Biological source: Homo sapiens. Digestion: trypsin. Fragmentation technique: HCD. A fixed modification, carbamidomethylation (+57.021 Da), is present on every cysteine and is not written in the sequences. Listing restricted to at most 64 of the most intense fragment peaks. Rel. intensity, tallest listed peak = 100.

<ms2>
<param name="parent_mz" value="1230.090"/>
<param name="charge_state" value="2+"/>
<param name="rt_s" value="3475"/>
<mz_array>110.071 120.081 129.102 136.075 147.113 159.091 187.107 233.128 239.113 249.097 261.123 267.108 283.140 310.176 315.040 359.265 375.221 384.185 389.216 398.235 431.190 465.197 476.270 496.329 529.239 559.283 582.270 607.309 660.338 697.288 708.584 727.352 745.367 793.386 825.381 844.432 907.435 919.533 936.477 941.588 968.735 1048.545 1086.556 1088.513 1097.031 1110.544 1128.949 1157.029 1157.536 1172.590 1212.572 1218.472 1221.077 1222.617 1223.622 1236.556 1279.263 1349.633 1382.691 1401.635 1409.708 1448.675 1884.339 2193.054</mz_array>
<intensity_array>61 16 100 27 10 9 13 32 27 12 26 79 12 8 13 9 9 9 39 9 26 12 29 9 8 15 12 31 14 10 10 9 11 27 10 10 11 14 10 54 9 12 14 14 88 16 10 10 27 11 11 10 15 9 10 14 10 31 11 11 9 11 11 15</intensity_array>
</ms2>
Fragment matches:
| m/z | ion |
|---|---|
| 147.113 | y1 |
| 375.221 | y3 |
| 476.270 | y4 |
| 607.309 | y5 |
| 793.386 | y6 |
| 907.435 | y7 |
| 1236.556 | y10 |
| 1349.633 | y11 |
| 2193.054 | y18 |
| 1097.031 | y18++ |
| 267.108 | b2 |
| 582.270 | b5 |
| 697.288 | b6 |
| 825.381 | b7 |
| 1110.544 | b9 |
| 1223.622 | b10 |
| 1157.029 | b19++ |
| 129.102 | y1-H2O |
| 1088.513 | y18-NH3++ |
| 249.097 | b2-H2O |
| 239.113 | a2 |
| 1221.077 | parent-H2O++ |
| 431.190 | int(PAFD) |
| 559.283 | int(PAFDK) |
| 745.367 | int(PAFDKW) |
| 110.071 | immonium H |
| 120.081 | immonium F |
| 159.091 | immonium W |
Candidates, best first:
1) HEPAFDKWVIEEANWMTLDK 99%
Calculated monoisotopic mass: 2458.1627 Da
Explained intensity: 58%
From protein: Glycine N-methyltransferase (GNMT, Q14749)
Protein positions: 104-123
Residues the ladder does not order: H1-E2, P3-F5, W8-V9, E11-A13, L18-D19